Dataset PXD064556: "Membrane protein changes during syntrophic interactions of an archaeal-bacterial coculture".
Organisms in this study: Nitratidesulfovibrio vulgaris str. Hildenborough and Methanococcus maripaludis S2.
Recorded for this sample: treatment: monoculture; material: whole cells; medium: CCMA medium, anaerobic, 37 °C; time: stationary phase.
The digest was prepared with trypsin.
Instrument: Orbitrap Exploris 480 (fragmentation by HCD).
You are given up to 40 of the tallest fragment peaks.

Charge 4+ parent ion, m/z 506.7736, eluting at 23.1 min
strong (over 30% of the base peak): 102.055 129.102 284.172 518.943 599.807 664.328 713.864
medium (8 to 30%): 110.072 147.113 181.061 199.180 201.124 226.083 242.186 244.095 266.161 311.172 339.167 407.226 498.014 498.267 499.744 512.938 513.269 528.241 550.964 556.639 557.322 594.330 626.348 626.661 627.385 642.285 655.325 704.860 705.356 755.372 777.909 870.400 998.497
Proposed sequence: ENLLKVESLKDLNEDHK
Estimated confidence: very strong
Mods: none; Molecular formula: C87H146N24O31; Precursor mass error: +3.3 ppm; Matched intensity: 81%; Cleavages seen: 13 of 16; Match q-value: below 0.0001; Source protein: SUF system FeS cluster assembly SufBD core domain-containing protein (MMP1169, Q6LY24); Residues: 38-54; Precursor neutral mass: 2023.065 Da; Stretches of unproven order: E1-N2, S8-L9, E14-D15
Peak identities:
y(1)	147.11
y(2)	284.17
y(4)	528.24
y(5)	642.29
y(6)	755.37
y(7)	870.40
y(8)	998.50
y(8) 2+	499.74
y(10) 2+	599.81
y(11) 2+	664.33
y(12) 2+	713.86
y(13) 2+	777.91
y(13) 3+	518.94
y(14) 3+	556.64
y(15) 3+	594.33
b(2)	244.10
b(16) 3+	626.66
y(1)-H2O	129.10
y(2)-H2O	266.16
y(11)-H2O 2+	655.33
y(12)-H2O 2+	704.86
y(12)-NH3 2+	705.36
b(2)-H2O	226.08
b(3)-H2O	339.17
b(11)-H2O 2+	626.35
a(1)	102.06
internal SL	201.12
internal LK	242.19
imm(H)	110.07